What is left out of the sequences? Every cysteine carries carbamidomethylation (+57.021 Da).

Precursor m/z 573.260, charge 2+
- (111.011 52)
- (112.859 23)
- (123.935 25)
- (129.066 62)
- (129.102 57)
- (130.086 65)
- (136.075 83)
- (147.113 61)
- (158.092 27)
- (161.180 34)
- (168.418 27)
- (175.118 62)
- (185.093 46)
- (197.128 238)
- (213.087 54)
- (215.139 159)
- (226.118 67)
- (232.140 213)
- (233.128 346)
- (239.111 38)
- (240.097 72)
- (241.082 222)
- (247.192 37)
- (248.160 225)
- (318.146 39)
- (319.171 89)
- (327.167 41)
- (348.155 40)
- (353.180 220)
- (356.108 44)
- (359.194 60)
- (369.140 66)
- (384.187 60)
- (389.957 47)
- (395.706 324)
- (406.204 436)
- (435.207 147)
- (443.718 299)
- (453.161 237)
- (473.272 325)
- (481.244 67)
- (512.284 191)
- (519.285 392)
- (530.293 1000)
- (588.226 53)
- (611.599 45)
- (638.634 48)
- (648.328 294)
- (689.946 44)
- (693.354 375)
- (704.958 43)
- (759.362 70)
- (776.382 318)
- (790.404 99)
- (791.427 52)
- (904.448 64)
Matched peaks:
mz,ion
129.102,y1-H2O+
130.086,y1-NH3+
136.075,Imm-Y
147.113,y1+
213.087,a2+
226.118,internal PQ
241.082,b2+
248.160,y2+
318.146,internal PYG
327.167,internal PQT
356.108,b3+
359.194,y3-NH3+
384.187,internal GPQT
395.706,y7++
453.161,b4+
473.272,y4+
512.284,y5-H2O+
530.293,y5+
693.354,y6+
790.404,y7+
Match: [-17.0265]-QEDPYGPQTK (prob. 0.99)
Elemental formula: C50H72N12O19
Matched intensity: 46%
Cleavages seen: 7 of 9
Source protein: NF-kappa-B-repressing factor (NKRF, O15226)
Protein's organism: Homo sapiens
Neutral mass: 1144.505 Da

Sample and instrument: Sample origin: Homo sapiens. Digest: trypsin. Precursors were fragmented using HCD.